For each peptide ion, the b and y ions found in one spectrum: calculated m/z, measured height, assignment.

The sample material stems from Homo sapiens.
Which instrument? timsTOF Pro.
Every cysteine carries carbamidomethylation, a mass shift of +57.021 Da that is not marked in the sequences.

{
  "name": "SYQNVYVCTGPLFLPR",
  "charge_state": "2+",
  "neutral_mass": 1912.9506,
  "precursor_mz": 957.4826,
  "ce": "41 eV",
  "data": [[272.172,39,"y2+"],[379.161,59,"b3+"],[385.256,43,"y3+"],[493.204,100,"b4+"],[532.324,58,"y4+"],[592.273,53,"b5+"],[742.461,78,"y6+"],[755.336,51,"b6+"],[799.482,83,"y7+"],[854.404,81,"b7+"],[900.530,52,"y8+"],[1060.561,53,"y9+"],[1159.629,56,"y10+"],[1322.693,38,"y11+"],[1421.761,47,"y12+"]]
}

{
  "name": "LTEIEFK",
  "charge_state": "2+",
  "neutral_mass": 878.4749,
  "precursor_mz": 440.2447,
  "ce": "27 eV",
  "data": [[215.139,27,"b2+"],[294.181,57,"y2+"],[423.224,27,"y3+"],[536.308,100,"y4+"],[665.350,34,"y5+"]]
}

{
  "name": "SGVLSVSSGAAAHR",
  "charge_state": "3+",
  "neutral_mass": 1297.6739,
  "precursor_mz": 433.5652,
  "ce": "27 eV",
  "data": [[227.630,99,"y4++"],[312.178,68,"y2+"],[378.691,100,"y8++"],[383.215,50,"y3+"],[454.252,62,"y4+"],[525.289,46,"y5+"],[582.311,49,"y6+"],[630.346,36,"b7+"],[669.343,58,"y7+"],[756.375,64,"y8+"],[855.443,41,"y9+"],[942.475,32,"y10+"]]
}

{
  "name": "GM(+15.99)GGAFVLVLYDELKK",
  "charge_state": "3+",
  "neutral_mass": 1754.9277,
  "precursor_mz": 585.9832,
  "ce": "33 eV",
  "data": [[390.144,49,"b5+"],[454.758,43,"y7++"],[517.334,65,"y4+"],[537.213,55,"b6+"],[632.361,64,"y5+"],[636.281,34,"b7+"],[749.365,74,"b8+"],[795.425,58,"y6+"],[908.509,100,"y7+"],[1007.577,38,"y8+"],[1120.661,90,"y9+"],[1219.730,25,"y10+"]]
}

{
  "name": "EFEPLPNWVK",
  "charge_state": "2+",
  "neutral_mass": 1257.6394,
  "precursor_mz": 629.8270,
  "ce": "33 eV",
  "data": [[277.118,100,"b2+"],[643.356,39,"y5+"],[756.440,60,"y6+"],[853.493,92,"y7+"],[982.536,86,"y8+"],[1013.473,52,"b8+"]]
}

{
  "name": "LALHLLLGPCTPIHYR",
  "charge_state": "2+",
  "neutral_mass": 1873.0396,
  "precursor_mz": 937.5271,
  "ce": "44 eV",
  "data": [[338.182,90,"y2+"],[435.271,70,"b4+"],[475.241,100,"y3+"],[548.355,94,"b5+"],[661.440,57,"b6+"],[774.524,72,"b7+"],[786.426,87,"y6+"],[831.545,70,"b8+"],[1043.509,86,"y8+"],[1100.531,87,"y9+"],[1213.615,74,"y10+"],[1326.699,40,"y11+"],[1439.783,60,"y12+"]]
}

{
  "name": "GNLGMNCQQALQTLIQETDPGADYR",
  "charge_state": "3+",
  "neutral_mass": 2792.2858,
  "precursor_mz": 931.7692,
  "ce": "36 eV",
  "data": [[338.182,100,"y2+"],[453.209,69,"y3+"],[576.252,66,"y10++"],[678.321,42,"y6+"],[747.291,56,"b7+"],[793.348,10,"y7+"],[875.350,29,"b8+"],[894.395,9,"y8+"],[1023.438,20,"y9+"],[1151.496,56,"y10+"],[1187.530,36,"b11+"],[1264.580,38,"y11+"],[1529.720,62,"b14+"],[1642.804,79,"b15+"]]
}

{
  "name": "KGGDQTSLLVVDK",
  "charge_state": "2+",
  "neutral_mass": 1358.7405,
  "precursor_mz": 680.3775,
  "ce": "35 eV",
  "data": [[262.140,54,"y2+"],[460.277,40,"y4+"],[486.231,59,"b5+"],[573.361,63,"y5+"],[787.394,100,"b8+"],[900.479,50,"b9+"],[999.547,46,"b10+"],[1098.615,78,"b11+"],[1174.631,52,"y11+"],[1231.653,27,"y12+"]]
}

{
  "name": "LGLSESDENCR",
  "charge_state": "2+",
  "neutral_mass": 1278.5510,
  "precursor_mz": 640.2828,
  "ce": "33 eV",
  "data": [[449.193,100,"y3+"],[578.235,37,"y4+"],[702.330,29,"b7+"],[780.294,32,"y6+"],[909.337,62,"y7+"],[945.416,59,"b9+"],[996.369,56,"y8+"],[1166.474,52,"y10+"]]
}

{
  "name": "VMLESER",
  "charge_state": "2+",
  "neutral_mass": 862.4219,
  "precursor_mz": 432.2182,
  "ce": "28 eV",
  "data": [[304.162,40,"y2+"],[391.194,24,"y3+"],[520.236,41,"y4+"],[633.320,100,"y5+"],[764.361,27,"y6+"]]
}

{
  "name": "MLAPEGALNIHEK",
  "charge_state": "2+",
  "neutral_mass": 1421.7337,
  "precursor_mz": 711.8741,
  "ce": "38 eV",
  "data": [[413.214,47,"y3+"],[413.222,100,"b4+"],[526.298,25,"y4+"],[640.341,42,"y5+"],[753.425,54,"y6+"],[881.484,50,"y8+"],[1010.527,56,"y9+"],[1010.534,56,"b10+"],[1107.579,54,"y10+"],[1147.593,21,"b11+"],[1178.616,63,"y11+"]]
}

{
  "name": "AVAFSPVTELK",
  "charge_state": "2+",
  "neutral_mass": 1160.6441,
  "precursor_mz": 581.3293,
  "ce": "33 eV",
  "data": [[242.150,10,"b3+"],[260.197,16,"y2+"],[389.218,16,"b4+"],[389.239,12,"y3+"],[476.250,10,"b5+"],[490.287,25,"y4+"],[589.356,11,"y5+"],[686.408,77,"y6+"],[773.419,17,"b8+"],[773.440,100,"y7+"],[920.509,64,"y8+"],[991.546,60,"y9+"],[1090.614,8,"y10+"]]
}

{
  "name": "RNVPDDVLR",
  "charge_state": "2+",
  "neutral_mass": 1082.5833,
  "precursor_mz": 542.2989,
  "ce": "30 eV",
  "data": [[370.220,47,"b3+"],[387.271,33,"y3+"],[502.298,51,"y4+"],[582.299,45,"b5+"],[697.326,100,"b6+"],[714.378,42,"y6+"],[796.395,26,"b7+"],[813.446,32,"y7+"],[909.479,34,"b8+"],[927.489,6,"y8+"]]
}

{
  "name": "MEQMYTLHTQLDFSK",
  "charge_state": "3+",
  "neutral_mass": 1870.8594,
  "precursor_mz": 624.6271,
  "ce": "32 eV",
  "data": [[381.213,58,"y3+"],[389.149,81,"b3+"],[609.324,28,"y5+"],[676.846,65,"y11++"],[742.366,100,"y12++"],[838.430,17,"y7+"],[870.917,82,"y14++"],[975.489,25,"y8+"],[1088.573,53,"y9+"]]
}